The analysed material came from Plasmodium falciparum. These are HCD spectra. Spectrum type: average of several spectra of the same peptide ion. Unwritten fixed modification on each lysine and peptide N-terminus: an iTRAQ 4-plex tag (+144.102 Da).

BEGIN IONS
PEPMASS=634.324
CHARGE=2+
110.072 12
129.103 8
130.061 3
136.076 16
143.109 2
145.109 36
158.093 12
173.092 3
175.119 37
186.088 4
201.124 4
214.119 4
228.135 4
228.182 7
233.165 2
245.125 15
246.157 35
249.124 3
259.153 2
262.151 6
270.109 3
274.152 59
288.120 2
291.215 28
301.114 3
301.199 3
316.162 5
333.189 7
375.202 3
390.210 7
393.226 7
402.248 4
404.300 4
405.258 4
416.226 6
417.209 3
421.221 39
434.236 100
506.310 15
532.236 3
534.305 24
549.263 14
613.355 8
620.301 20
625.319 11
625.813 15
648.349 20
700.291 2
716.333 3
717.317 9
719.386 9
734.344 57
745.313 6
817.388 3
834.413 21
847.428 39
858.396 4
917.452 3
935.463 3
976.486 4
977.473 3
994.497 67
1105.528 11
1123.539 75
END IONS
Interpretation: EFLNADTASR
Posterior probability: 0.99
Modified residues: only the fixed ones
Formula: C51[13C]3H86N15[15N]O19
Cleavages seen: 9 of 9
Order not fixed by the main ion series: none
Peak identities: 145.109 [cleaved tag], 158.093 [y1-NH3], 173.092 [internal-TA], 175.119 [y1], 186.088 [internal-NA], 228.135 [internal-LN], 245.125 [y2-NH3], 246.157 [a1], 262.151 [y2], 270.109 [internal-ADT-H2O], 274.152 [b1], 288.120 [internal-ADT], 301.114 [internal-NAD], 316.162 [y3-NH3], 333.189 [y3], 375.202 [internal-FLN], 393.226 [a2], 416.226 [y4-H2O], 417.209 [y4-NH3], 421.221 [b2], 434.236 [y4], 506.310 [a3], 532.236 [y5-NH3], 534.305 [b3], 549.263 [y5], 620.301 [y6], 625.319 [p-H2O^2], 625.813 [p-NH3^2], 648.349 [b4], 716.333 [y7-H2O], 717.317 [y7-NH3], 719.386 [b5], 734.344 [y7], 817.388 [b6-NH3], 834.413 [b6], 847.428 [y8], 917.452 [b7-H2O], 935.463 [b7], 976.486 [y9-H2O], 977.473 [y9-NH3], 994.497 [y9]